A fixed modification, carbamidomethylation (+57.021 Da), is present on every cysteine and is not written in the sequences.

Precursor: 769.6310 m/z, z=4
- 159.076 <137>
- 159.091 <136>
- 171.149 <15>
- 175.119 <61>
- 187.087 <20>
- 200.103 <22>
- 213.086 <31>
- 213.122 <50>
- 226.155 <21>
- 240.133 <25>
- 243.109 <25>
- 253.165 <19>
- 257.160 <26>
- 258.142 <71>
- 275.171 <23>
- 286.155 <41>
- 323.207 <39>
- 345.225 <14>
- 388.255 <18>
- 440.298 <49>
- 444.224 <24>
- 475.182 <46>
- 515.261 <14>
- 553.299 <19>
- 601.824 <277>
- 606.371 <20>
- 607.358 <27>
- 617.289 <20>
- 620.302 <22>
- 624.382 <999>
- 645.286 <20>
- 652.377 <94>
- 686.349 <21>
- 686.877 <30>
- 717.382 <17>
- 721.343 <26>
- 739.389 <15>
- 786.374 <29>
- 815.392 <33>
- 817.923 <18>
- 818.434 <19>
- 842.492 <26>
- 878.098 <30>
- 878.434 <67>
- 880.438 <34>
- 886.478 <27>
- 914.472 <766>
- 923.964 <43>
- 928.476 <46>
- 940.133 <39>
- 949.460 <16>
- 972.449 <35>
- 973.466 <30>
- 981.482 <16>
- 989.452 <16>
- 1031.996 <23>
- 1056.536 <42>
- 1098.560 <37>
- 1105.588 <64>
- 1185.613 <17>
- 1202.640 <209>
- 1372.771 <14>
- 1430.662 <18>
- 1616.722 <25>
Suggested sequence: SAVWAQNQKTDPDFDGLPPKYAEELQK, firm, 99%
PTMs: none
Share of listed intensity explained: 36%
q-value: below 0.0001
From protein: Oxidoreductase, FAD-binding protein (SPOA0208, Q5LL21)
Observed mass: 3074.495 Da
Residues whose order the peaks leave open: S1-A2, Q6-K9, P12-D13, F14-D15, G16-L17, P19-K20, A22-E24, Q26-K27
Identified fragments:
mz,ion
601.824,y10^2+
1202.640,y10
159.076,b2
159.091,immonium W
258.142,b3
878.434,y23^3+ 13C
1105.588,y9
475.182,internal DPDF
923.964,y16^2+
323.207,internal PPK
940.133,y24^3+
880.438,y7
878.098,y23^3+
686.877,y12^2+
257.160,y2-H2O
721.343,b13^2+
240.133,b3-H2O
444.224,b4
275.171,y2
1031.996,y18^2+
686.349,internal PPKYAE
645.286,internal PDFDGL
553.299,y9^2+
817.923,y14^2+
388.255,y3
717.382,y6
1185.613,y10-NH3
981.482,y17^2+
515.261,b5

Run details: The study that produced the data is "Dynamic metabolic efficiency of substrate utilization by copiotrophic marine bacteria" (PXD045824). Species listed for the study: Alteromonas macleodii and Ruegeria pomeroyi DSS-3. Conditions of this sample: strain: DSS-3; material: cells; medium: glucose + acetate. The protease used was trypsin. Run on Orbitrap Fusion.